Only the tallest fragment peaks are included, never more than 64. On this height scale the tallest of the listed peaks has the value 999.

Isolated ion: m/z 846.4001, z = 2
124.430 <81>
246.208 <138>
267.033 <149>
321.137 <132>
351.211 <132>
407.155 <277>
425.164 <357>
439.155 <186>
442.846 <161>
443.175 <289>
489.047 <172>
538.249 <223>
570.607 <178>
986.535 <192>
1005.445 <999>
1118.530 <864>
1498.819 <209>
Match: EETTIIDGAGSENDIK [0.60]
What each peak is:
443.175: b4-H2O
1005.445: y10
1118.530: y11

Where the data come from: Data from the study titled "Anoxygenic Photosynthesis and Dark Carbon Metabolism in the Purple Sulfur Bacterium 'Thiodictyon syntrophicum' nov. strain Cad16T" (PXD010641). Sample: Candidatus Thiodictyon syntrophicum str. Cad16. Recorded for this sample: strain: Cad16T; genome: GCA_002813775.1; material: cells from in situ dialysis bag culture; medium: autotrophic Pfennig's medium II; setting: Lake Cadagno chemocline, in situ. Digestion enzyme: trypsin. How were the spectra acquired? On Q Exactive, using HCD.